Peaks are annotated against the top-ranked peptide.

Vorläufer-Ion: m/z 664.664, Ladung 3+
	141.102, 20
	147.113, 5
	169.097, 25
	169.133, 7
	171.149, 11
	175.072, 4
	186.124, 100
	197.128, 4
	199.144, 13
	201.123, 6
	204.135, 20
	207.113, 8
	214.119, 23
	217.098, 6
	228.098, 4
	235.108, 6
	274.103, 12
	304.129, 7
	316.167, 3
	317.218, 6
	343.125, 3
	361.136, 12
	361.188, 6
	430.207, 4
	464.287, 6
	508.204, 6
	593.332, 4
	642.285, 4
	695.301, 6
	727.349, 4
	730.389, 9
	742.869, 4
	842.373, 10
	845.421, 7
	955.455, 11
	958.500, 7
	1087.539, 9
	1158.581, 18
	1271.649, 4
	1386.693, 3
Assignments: 147.113 -> y1 | 175.072 -> int. SS | 186.124 -> a2 | 204.135 -> y2 | 207.113 -> int. FS-CO | 214.119 -> b2 | 217.098 -> int. FS-H2O | 235.108 -> int. FS | 274.103 -> int. SAD | 317.218 -> y3 | 361.136 -> int. SSAD | 361.188 -> b3 | 430.207 -> b4-H2O | 464.287 -> y4 | 593.332 -> y5 | 730.389 -> y6 | 845.421 -> y7 | 958.500 -> y8 | 1087.539 -> y9 | 1158.581 -> y10 | 1386.693 -> y12
Best match: NVFSSADIAEIDHEFIGK, probability 99%
Share of listed intensity explained: 64%; Backbone bonds with an ion: 13 of 17; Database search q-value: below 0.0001; Protein: Aminopeptidase-like protein AC3.5 (AC3.5, Q17405); Species: Caenorhabditis elegans; Precursor neutral mass: 1990.970 Da

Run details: The study's record names Caenorhabditis elegans and Homo sapiens. Digest: trypsin. Tandem mass spectra were obtained on Q Exactive HF by means of HCD fragmentation.